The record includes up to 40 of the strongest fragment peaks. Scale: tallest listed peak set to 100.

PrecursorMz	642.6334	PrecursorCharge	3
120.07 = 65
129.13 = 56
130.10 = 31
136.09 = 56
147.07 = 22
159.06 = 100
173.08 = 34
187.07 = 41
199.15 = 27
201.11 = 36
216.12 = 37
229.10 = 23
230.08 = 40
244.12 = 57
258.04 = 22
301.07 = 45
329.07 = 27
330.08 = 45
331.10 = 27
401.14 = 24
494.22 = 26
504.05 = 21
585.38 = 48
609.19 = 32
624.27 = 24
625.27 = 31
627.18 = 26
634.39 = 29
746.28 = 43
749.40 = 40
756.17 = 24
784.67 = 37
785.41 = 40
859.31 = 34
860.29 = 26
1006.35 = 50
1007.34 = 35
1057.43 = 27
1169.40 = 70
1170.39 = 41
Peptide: GGGWANDVYFIHDYSPK, probability 99%
Modified residues: none
Share of listed intensity explained: 55%
Bond coverage: 11 of 16
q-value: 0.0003
Protein: WSC domain-containing protein (A0A913WX31)
Species: Exaiptasia diaphana
Order not fixed by the main ion series: G1-W4, N6-V8
Labelled peaks: imm W (159.06) | y9 (1169.40) | imm F (120.07) | y2 (244.12) | imm Y (136.09) | y8 (1006.35) | y9 2+ (585.38) | y6 (746.28) | y9 isotope (1170.39) | y12 2+ (749.40) | y13 2+ (784.67) | y8 isotope (1007.34) | y7 (859.31) | y5 (609.19) | y3 (331.10) | y4 (494.22) | a5 (401.14) | y1 (147.07) | y8 2+ (504.05)

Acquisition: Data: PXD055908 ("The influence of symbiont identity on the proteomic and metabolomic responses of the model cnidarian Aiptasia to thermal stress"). Sample: Exaiptasia diaphana. Conditions of this sample: material: host tissue fraction (symbionts removed). The digestion used trypsin. For these measurements the instrument was Orbitrap Fusion Lumos and fragmentation was done by HCD. Low-resolution MS/MS; allow 0.5 m/z on fragment masses.